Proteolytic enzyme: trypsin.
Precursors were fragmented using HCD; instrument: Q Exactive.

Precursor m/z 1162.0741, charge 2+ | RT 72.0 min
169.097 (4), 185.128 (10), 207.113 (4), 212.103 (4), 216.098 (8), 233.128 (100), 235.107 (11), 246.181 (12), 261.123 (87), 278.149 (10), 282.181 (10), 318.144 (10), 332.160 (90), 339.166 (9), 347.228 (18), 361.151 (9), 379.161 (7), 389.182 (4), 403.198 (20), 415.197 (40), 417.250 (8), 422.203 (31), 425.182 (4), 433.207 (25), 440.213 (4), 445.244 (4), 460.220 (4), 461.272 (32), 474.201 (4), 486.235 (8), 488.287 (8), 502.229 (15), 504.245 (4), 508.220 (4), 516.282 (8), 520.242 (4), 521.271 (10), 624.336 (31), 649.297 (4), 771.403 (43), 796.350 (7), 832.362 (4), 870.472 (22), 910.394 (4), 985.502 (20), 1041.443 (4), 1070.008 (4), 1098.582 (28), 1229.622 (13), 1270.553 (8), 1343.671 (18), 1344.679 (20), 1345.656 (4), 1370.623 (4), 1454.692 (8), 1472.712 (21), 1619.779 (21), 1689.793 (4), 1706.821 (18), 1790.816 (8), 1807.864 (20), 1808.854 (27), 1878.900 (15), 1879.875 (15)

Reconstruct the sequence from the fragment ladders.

Precursor (2+) at m/z 1162.0741: neutral mass 2322.134 Da.

The y-ion series, read from the C-terminus, with a start of 19.018 (water plus a proton):
y2 246.181: +227.163 = a gap, perhaps K + V
y3 347.228: +101.047 = T
y4 461.272: +114.044 = N
y5 624.336: +163.064 = Y
y6 771.403: +147.067 = F
y7 870.472: +99.069 = V
y8 985.502: +115.030 = D
y9 1098.582: +113.080 = L/I
y10 1229.622: +131.040 = M
y11 1343.671: +114.049 = N
y12 1472.712: +129.041 = E
y13 1619.779: +147.067 = F
y14 1706.821: +87.042 = S
y15 1807.864: +101.043 = T
y16 1878.900: +71.036 = A
From the final y ion to the whole peptide (MH+): 444.24 = a gap (residues unknown)

b series, read from the N-terminus, beginning at a proton (1.007):
b2 185.128: +184.121 = a gap, perhaps A + L/I
b3 282.181: +97.053 = P
b4 445.244: +163.063 = Y
b5 516.282: +71.038 = A

Reading, N- to C-terminus: [gap 184.121]PYATSFENMLDVFYNT[gap 227.163] (unresolved stretches are given as masses). L = Leu or Ile.

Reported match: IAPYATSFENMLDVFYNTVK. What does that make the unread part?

184.121 = IA (calculated 184.121)
227.163 = VK (calculated 227.163)
Peptide mass: 2322.124 Da (calculated).

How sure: 0.99
Labelled peaks: [(185.128, "b2"), (246.181, "y2"), (282.181, "b3"), (332.160, "internal APY"), (347.228, "y3"), (361.151, "internal YNT-H2O"), (379.161, "internal YNT"), (403.198, "internal APYA"), (417.250, "a4"), (425.182, "internal FYN"), (433.207, "internal PYAT"), (445.244, "b4"), (461.272, "y4"), (474.201, "internal NMLD"), (488.287, "a5"), (516.282, "b5"), (520.242, "internal PYATS"), (624.336, "y5"), (771.403, "y6"), (870.472, "y7"), (985.502, "y8"), (1070.008, "y18 2+"), (1098.582, "y9"), (1229.622, "y10"), (1343.671, "y11"), (1344.679, "y11 13C"), (1454.692, "y12-H2O"), (1472.712, "y12"), (1619.779, "y13"), (1689.793, "y14-NH3"), (1706.821, "y14"), (1790.816, "y15-NH3"), (1807.864, "y15"), (1808.854, "y15 13C"), (1878.900, "y16")]